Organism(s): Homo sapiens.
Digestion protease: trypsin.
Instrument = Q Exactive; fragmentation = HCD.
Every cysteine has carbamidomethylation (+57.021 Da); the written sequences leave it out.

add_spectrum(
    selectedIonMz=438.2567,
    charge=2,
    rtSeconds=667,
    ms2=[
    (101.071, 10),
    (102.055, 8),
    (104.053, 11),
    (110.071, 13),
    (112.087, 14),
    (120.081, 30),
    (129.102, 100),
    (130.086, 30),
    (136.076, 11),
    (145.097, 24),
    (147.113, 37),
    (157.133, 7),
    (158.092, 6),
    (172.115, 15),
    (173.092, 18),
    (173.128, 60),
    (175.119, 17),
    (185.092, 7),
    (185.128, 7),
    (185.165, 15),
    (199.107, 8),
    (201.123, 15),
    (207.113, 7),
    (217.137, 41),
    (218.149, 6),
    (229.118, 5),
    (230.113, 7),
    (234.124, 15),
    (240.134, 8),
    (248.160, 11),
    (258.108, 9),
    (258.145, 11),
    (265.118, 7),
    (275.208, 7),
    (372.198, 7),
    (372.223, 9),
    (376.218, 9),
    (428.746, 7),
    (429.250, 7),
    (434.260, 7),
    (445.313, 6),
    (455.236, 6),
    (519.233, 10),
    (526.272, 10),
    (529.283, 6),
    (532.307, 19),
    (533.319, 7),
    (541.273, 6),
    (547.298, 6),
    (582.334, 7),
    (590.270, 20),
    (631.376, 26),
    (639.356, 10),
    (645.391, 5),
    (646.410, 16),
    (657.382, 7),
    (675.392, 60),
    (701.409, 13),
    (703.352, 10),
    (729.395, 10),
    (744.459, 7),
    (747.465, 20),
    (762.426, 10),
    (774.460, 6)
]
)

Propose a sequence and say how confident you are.
TVGRPAFK
Reliability: 99%
Also possible: nothing close

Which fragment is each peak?
112.087 is imm. R-NH3; 120.081 is imm. F; 129.102 is y1-H2O; 130.086 is y1-NH3; 147.113 is y1; 173.128 is a2; 201.123 is b2; 240.134 is b3-H2O; 258.145 is b3; 429.250 is precursor-H2O++; 582.334 is b6; 675.392 is y6; 774.460 is y7